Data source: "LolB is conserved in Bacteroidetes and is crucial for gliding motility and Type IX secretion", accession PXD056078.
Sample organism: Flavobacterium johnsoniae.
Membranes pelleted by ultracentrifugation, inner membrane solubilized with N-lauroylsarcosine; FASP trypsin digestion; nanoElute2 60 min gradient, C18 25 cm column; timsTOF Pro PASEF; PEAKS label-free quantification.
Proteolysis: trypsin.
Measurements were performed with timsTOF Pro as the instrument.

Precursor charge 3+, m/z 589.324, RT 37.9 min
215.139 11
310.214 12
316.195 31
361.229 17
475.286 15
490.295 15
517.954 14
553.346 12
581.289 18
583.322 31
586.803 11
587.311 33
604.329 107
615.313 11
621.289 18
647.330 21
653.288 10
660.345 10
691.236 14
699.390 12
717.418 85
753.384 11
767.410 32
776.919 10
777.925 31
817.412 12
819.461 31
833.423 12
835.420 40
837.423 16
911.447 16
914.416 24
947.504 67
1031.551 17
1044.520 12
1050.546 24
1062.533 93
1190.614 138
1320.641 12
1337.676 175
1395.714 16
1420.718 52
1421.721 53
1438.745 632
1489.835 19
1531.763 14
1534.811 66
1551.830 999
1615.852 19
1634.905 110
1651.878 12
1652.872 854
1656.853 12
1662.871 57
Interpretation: ITITFKDETLENTIK (high)
Modifications: none; Formula: C79H132N18O27; Cleavages seen: 9 of 14; Organism: Flavobacterium johnsoniae; Precursor neutral mass: 1764.950 Da; Order not fixed by the main ion series: T4-F5, E8-T9, N12-K15
Annotation: 475.286 -> y4, 604.329 -> y5, 717.418 -> y6, 947.504 -> y8, 1062.533 -> y9, 1190.614 -> y10, 1438.745 -> y12, 1551.830 -> y13, 1652.872 -> y14, 215.139 -> b2, 819.461 -> b7, 587.311 -> y5-NH3, 1044.520 -> y9-H2O, 660.345 -> y11-H2O++, 1420.718 -> y12-H2O, 1421.721 -> y12-NH3, 1534.811 -> y13-NH3, 767.410 -> y13-H2O++, 310.214 -> b3-H2O, 1031.551 -> b9-H2O, 583.322 -> precursor-H2O+++